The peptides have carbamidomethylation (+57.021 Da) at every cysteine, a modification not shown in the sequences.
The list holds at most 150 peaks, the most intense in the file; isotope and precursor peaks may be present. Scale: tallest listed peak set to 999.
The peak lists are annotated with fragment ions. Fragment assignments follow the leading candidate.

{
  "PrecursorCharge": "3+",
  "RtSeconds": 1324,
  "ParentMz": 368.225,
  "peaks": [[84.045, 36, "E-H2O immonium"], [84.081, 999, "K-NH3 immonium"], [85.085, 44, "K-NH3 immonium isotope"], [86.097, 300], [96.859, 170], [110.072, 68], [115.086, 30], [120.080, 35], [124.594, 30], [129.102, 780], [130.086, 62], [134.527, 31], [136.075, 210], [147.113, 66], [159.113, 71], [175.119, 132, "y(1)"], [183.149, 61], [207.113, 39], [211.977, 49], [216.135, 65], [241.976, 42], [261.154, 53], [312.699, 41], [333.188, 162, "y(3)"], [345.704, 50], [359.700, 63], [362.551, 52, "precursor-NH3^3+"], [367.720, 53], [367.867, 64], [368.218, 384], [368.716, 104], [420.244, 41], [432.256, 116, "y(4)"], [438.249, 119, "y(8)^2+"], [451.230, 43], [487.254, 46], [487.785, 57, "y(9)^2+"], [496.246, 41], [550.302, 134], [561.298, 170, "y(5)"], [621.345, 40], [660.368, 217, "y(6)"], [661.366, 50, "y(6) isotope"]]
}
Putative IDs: {"KVSKVEVGTR": "near certain, 99%"}
Modifications: none | Elemental formula: C47H87N15O15 | Intensity explained: 40% | Cleavages seen: 7 of 9 | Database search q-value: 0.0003 | Neutral mass: 1101.653 Da | Residues whose order the peaks leave open: S3-K4, G8-T9

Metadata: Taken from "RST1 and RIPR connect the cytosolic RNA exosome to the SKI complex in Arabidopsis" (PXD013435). The sample was obtained from Arabidopsis thaliana. enzyme=trypsin. MS used: Q Exactive.